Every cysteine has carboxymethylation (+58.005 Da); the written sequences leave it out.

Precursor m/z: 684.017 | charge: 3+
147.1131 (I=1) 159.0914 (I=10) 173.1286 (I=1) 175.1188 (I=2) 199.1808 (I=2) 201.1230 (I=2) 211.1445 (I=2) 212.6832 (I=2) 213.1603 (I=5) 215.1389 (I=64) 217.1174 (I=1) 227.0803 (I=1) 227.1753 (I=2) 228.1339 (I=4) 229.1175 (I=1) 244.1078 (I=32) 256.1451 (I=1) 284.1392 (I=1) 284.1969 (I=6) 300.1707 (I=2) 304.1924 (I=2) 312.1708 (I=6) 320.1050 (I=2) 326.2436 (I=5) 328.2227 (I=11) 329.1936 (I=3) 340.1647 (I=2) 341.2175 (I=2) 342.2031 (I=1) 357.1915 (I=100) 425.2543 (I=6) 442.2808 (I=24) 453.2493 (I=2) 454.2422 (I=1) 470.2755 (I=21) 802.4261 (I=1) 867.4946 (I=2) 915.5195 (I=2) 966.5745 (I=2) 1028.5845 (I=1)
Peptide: ISFEEFCAVVGGLDIHKK, 60%
Measured neutral mass: 2049.029 Da
Peak labels: 147.1131 [y1]; 867.4946 [y8]; 966.5745 [y9]; 201.1230 [b2]; 425.2543 [y8-H2O++]; 173.1286 [a2]

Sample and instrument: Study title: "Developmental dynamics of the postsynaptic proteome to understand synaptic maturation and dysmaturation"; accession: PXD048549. Organisms in this study: Callithrix jacchus and Mus musculus. Conditions of this sample: health: normal; time: adult; extract: postsynaptic density fraction. Proteins were cut into peptides with trypsin. Fragmentation: HCD; instrument: Q Exactive HF-X.